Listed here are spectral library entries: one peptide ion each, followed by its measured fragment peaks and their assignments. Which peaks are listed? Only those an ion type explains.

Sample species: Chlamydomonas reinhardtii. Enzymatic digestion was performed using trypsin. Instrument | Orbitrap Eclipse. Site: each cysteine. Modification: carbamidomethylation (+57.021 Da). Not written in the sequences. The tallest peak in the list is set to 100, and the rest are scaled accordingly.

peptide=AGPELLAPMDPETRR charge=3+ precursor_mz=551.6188
155.0816	4	internal GP
175.1190	5	y1
199.1078	10	internal PE-CO
216.6380	4	y3++
226.1186	5	b3
227.1028	20	internal PE
284.1248	6	internal GPE
321.1721	4	y5-NH3++
329.6850	77	y5++
337.1506	8	b4-H2O
340.1866	16	internal PEL
344.1274	17	internal PMD
355.1608	6	b4
440.2500	7	a5
468.2457	11	b5
501.2456	44	y8++
508.9334	80	y13+++
509.2675	91	y13+++ isotope
527.9407	10	y14+++
536.7643	66	y9++
545.9433	8	prec-NH3+++
581.3305	6	b6
593.3063	100	y10++
641.3348	6	y5-NH3
649.8483	50	y11++
658.3641	18	y5
705.3651	10	y12-H2O++
714.3693	27	y12++
762.8956	9	y13++
1001.4814	7	y8
Confidence: firm